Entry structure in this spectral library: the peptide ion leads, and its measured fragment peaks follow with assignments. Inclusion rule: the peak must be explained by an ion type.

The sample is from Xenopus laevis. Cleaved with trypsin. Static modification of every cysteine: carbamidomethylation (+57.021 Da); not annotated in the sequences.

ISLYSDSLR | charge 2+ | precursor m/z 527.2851
peak_mz = 86.10 | abundance = 84 | ion = imm L/I
peak_mz = 136.08 | abundance = 19 | ion = imm Y
peak_mz = 158.09 | abundance = 4 | ion = y1-NH3
peak_mz = 173.13 | abundance = 34 | ion = a2
peak_mz = 175.12 | abundance = 20 | ion = y1
peak_mz = 183.11 | abundance = 9 | ion = b2-H2O
peak_mz = 201.12 | abundance = 26 | ion = b2
peak_mz = 203.07 | abundance = 4 | ion = int SD
peak_mz = 249.16 | abundance = 14 | ion = int LY-CO
peak_mz = 251.10 | abundance = 3 | ion = int YS
peak_mz = 271.18 | abundance = 6 | ion = y2-NH3
peak_mz = 272.09 | abundance = 6 | ion = int SDS-H2O
peak_mz = 277.16 | abundance = 5 | ion = int LY
peak_mz = 288.20 | abundance = 5 | ion = y2
peak_mz = 290.10 | abundance = 6 | ion = int SDS
peak_mz = 296.20 | abundance = 12 | ion = b3-H2O
peak_mz = 346.18 | abundance = 2 | ion = int SLY-H2O
peak_mz = 348.12 | abundance = 2 | ion = int YSD-H2O
peak_mz = 357.23 | abundance = 2 | ion = y3-H2O
peak_mz = 358.21 | abundance = 7 | ion = y3-NH3
peak_mz = 364.18 | abundance = 4 | ion = int SLY
peak_mz = 366.13 | abundance = 3 | ion = int YSD
peak_mz = 375.24 | abundance = 63 | ion = y3
peak_mz = 403.19 | abundance = 2 | ion = int SDSL
peak_mz = 453.16 | abundance = 3 | ion = int YSDS
peak_mz = 473.24 | abundance = 3 | ion = y4-NH3
peak_mz = 490.26 | abundance = 6 | ion = y4
peak_mz = 560.29 | abundance = 3 | ion = y5-NH3
peak_mz = 577.30 | abundance = 72 | ion = y5
peak_mz = 722.36 | abundance = 8 | ion = y6-H2O
peak_mz = 723.32 | abundance = 3 | ion = y6-NH3
peak_mz = 723.35 | abundance = 3 | ion = y6-H2O iso1
peak_mz = 740.37 | abundance = 100 | ion = y6
peak_mz = 836.42 | abundance = 2 | ion = y7-NH3
peak_mz = 853.45 | abundance = 57 | ion = y7
peak_mz = 922.48 | abundance = 6 | ion = y8-H2O
peak_mz = 923.46 | abundance = 2 | ion = y8-NH3
peak_mz = 940.49 | abundance = 79 | ion = y8
Posterior probability: 0.99

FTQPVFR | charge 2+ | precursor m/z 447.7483
peak_mz = 84.05 | abundance = 7 | ion = imm Q-NH3
peak_mz = 101.07 | abundance = 12 | ion = imm Q
peak_mz = 120.08 | abundance = 36 | ion = imm F
peak_mz = 158.09 | abundance = 4 | ion = y1-NH3
peak_mz = 169.13 | abundance = 5 | ion = int PV-CO
peak_mz = 175.12 | abundance = 12 | ion = y1
peak_mz = 197.13 | abundance = 6 | ion = int PV
peak_mz = 212.10 | abundance = 2 | ion = int TQ-H2O
peak_mz = 221.13 | abundance = 13 | ion = a2
peak_mz = 230.11 | abundance = 5 | ion = int TQ
peak_mz = 231.11 | abundance = 12 | ion = b2-H2O
peak_mz = 249.12 | abundance = 5 | ion = b2
peak_mz = 305.16 | abundance = 12 | ion = y2-NH3
peak_mz = 322.19 | abundance = 14 | ion = y2
peak_mz = 344.20 | abundance = 2 | ion = int PVF
peak_mz = 359.18 | abundance = 6 | ion = b3-H2O
peak_mz = 421.26 | abundance = 6 | ion = y3
peak_mz = 501.29 | abundance = 7 | ion = y4-NH3
peak_mz = 518.31 | abundance = 100 | ion = y4
peak_mz = 629.35 | abundance = 11 | ion = y5-NH3
peak_mz = 646.37 | abundance = 26 | ion = y5
peak_mz = 747.40 | abundance = 5 | ion = y6
Posterior probability: 0.99

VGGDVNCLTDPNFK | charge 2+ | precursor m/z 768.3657
peak_mz = 84.08 | abundance = 20 | ion = imm K-NH3
peak_mz = 214.12 | abundance = 27 | ion = b3
peak_mz = 230.07 | abundance = 20 | ion = int GGD
peak_mz = 294.18 | abundance = 70 | ion = y2
peak_mz = 329.15 | abundance = 74 | ion = b4
peak_mz = 408.23 | abundance = 23 | ion = y3
peak_mz = 428.22 | abundance = 20 | ion = b5
peak_mz = 488.24 | abundance = 24 | ion = y4-NH3
peak_mz = 489.17 | abundance = 21 | ion = int DVNC
peak_mz = 505.27 | abundance = 100 | ion = y4
peak_mz = 620.29 | abundance = 20 | ion = y5
peak_mz = 721.37 | abundance = 37 | ion = y6
peak_mz = 834.44 | abundance = 53 | ion = y7
peak_mz = 994.46 | abundance = 13 | ion = y8
peak_mz = 1090.52 | abundance = 7 | ion = y9-H2O
peak_mz = 1091.52 | abundance = 11 | ion = y9-NH3
peak_mz = 1108.50 | abundance = 36 | ion = y9
peak_mz = 1242.54 | abundance = 7 | ion = b12
peak_mz = 1436.62 | abundance = 7 | ion = y13
Posterior probability: 0.99

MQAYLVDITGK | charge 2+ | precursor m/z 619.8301
peak_mz = 84.08 | abundance = 8 | ion = imm K-NH3
peak_mz = 86.10 | abundance = 44 | ion = imm L/I
peak_mz = 104.05 | abundance = 72 | ion = imm M
peak_mz = 129.10 | abundance = 16 | ion = y1-H2O
peak_mz = 136.08 | abundance = 24 | ion = imm Y
peak_mz = 147.11 | abundance = 9 | ion = y1
peak_mz = 185.16 | abundance = 34 | ion = int LV-CO
peak_mz = 186.12 | abundance = 8 | ion = y2-H2O
peak_mz = 200.10 | abundance = 7 | ion = int QA
peak_mz = 201.12 | abundance = 14 | ion = int DI-CO
peak_mz = 204.13 | abundance = 31 | ion = y2
peak_mz = 207.11 | abundance = 23 | ion = int AY-CO
peak_mz = 213.16 | abundance = 26 | ion = int LV
peak_mz = 215.14 | abundance = 6 | ion = int IT
peak_mz = 229.12 | abundance = 9 | ion = int DI
peak_mz = 235.11 | abundance = 34 | ion = int AY
peak_mz = 243.08 | abundance = 35 | ion = b2-NH3
peak_mz = 249.16 | abundance = 25 | ion = int YL-CO
peak_mz = 260.11 | abundance = 100 | ion = b2
peak_mz = 277.15 | abundance = 27 | ion = int YL
peak_mz = 305.18 | abundance = 70 | ion = y3
peak_mz = 312.16 | abundance = 6 | ion = int DIT-H2O
peak_mz = 314.12 | abundance = 7 | ion = b3-NH3
peak_mz = 328.19 | abundance = 25 | ion = int LVD
peak_mz = 330.17 | abundance = 12 | ion = int DIT
peak_mz = 331.15 | abundance = 43 | ion = b3
peak_mz = 348.20 | abundance = 32 | ion = int AYL
peak_mz = 363.17 | abundance = 7 | ion = int QAY
peak_mz = 400.26 | abundance = 6 | ion = y4-H2O
peak_mz = 418.27 | abundance = 32 | ion = y4
peak_mz = 491.26 | abundance = 11 | ion = int YLVD
peak_mz = 533.30 | abundance = 36 | ion = y5
peak_mz = 632.37 | abundance = 41 | ion = y6
peak_mz = 745.44 | abundance = 25 | ion = y7
peak_mz = 908.51 | abundance = 18 | ion = y8
peak_mz = 979.54 | abundance = 32 | ion = y9
peak_mz = 1089.62 | abundance = 7 | ion = y10-H2O
peak_mz = 1090.60 | abundance = 8 | ion = y10-NH3
Posterior probability: 0.99

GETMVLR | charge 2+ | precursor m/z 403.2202
peak_mz = 84.05 | abundance = 22 | ion = imm E-H2O
peak_mz = 86.10 | abundance = 54 | ion = imm L/I
peak_mz = 102.05 | abundance = 12 | ion = imm E
peak_mz = 159.08 | abundance = 28 | ion = a2
peak_mz = 175.12 | abundance = 40 | ion = y1
peak_mz = 187.07 | abundance = 33 | ion = b2
peak_mz = 288.20 | abundance = 20 | ion = y2
peak_mz = 310.18 | abundance = 67 | ion = y5++
peak_mz = 332.17 | abundance = 10 | ion = int TMV
peak_mz = 370.24 | abundance = 13 | ion = y3-NH3
peak_mz = 387.28 | abundance = 51 | ion = y3
peak_mz = 394.22 | abundance = 13 | ion = prec-H2O++
peak_mz = 518.31 | abundance = 20 | ion = y4
peak_mz = 619.38 | abundance = 100 | ion = y5
Posterior probability: 0.99